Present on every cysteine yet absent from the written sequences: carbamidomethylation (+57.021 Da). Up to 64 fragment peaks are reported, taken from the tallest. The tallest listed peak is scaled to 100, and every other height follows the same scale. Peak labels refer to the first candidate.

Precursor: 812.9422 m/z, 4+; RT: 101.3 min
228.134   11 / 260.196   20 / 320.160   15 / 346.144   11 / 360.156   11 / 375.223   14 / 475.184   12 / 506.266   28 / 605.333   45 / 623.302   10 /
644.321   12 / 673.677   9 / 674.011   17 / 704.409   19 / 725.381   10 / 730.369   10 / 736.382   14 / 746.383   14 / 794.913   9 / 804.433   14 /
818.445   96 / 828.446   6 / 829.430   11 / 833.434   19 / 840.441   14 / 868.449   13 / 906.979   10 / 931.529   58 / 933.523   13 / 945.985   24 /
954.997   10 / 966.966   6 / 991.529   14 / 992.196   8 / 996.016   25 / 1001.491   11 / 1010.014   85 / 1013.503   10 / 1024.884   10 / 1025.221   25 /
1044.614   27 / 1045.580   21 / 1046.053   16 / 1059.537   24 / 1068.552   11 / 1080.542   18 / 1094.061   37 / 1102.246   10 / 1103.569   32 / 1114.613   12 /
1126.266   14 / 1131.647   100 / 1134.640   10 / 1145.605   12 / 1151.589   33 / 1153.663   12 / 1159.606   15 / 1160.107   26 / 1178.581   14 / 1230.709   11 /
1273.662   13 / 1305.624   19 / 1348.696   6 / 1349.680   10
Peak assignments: 260.20 [y2+ +LK]; 375.22 [y3+ +D]; 506.27 [y4+ +M]; 605.33 [y5+ +V]; 704.41 [y6+ +V]; 818.45 [y7+ +N]; 931.53 [y8+ +L]; 1044.61 [y9+ +L]; 1131.65 [y10+ +S]; 1230.71 [y11+ +V]; 320.16 [b2+ +(carb)-YI]; 804.43 [b6+]; 1080.54 [b8+ +FE]; 1151.59 [b9+ +A]; 725.38 [b12++ +LNA]; 945.99 [b17++]; 1010.01 [b18++ +Q]; 673.68 [b18+++]; 1059.54 [b19++ +V]; 1159.61 [b21++ +SL]; 1114.61 [y10-NH3+]; 794.91 [b13-NH3++]; 1001.49 [b18-NH3++]; 1094.06 [b20-H2O++]; 228.13 [internal-LN]; 346.14 [internal-VMD]; 360.16 [internal-MDL]; 674.01 [b18+++ M+1]; 1160.11 [b21++ M+1]
Sequences that fit: {"(carb)-YILTRNFEALNARGGGNQVSLLNVVMDLK": "90%"}
Modified residues: carbamylation on the N-terminus | Error: +8.0 ppm | Intensity explained: 64% | Bonds covered: 16 of 28 | Protein: Chromodomain-helicase-DNA-binding protein 4 (CHD4, Q14839) | Position in protein: 988-1016

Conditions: Sampled organism(s): Homo sapiens. Recorded for this sample: strain: U2OS; treatment: hydroxyurea; time: 24 h; extract: His10-SUMO-2 conjugate purification (denaturing). Protein digestion was performed with trypsin. MS2 fragmentation method: HCD.